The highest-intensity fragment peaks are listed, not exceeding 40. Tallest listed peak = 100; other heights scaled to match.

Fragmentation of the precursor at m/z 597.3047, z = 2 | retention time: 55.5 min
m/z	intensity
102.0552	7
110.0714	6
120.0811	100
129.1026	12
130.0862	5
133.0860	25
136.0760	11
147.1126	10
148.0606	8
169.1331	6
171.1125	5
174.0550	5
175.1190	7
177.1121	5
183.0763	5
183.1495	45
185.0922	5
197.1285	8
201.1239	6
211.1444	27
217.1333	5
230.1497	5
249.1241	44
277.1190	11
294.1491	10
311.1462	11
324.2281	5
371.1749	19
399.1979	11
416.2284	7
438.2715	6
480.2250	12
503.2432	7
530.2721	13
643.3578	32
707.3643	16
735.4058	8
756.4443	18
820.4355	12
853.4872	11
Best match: FEPLLNWM[Oxidation]K (confidence 99%)
Mods: oxidation on M8; Formula: C57H84N12O14S; Bonds covered: 6 of 8; Protein match: Endoplasmin (Hsp90b1, P08113); Residues: 615-623; Species: Mus musculus; Termini: one end was not made by the enzyme
Identified fragments: 102.0552 immonium E | 120.0811 immonium F | 129.1026 y1-H2O | 130.0862 y1-NH3 | 147.1126 y1 | 230.1497 y2-CH4SO | 249.1241 a2 | 277.1190 b2 | 294.1491 y2 | 324.2281 int. PLL | 416.2284 y3-CH4SO | 438.2715 int. PLLN | 480.2250 y3 | 530.2721 y4-CH4SO | 643.3578 y5-CH4SO | 707.3643 y5 | 756.4443 y6-CH4SO | 820.4355 y6

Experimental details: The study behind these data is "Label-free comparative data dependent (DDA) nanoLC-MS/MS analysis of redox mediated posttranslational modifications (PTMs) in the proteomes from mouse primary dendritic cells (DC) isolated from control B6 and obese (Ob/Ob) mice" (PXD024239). Sample organism: Mus musculus. Enzymatic digestion was performed using trypsin. The data come from Q Exactive HF.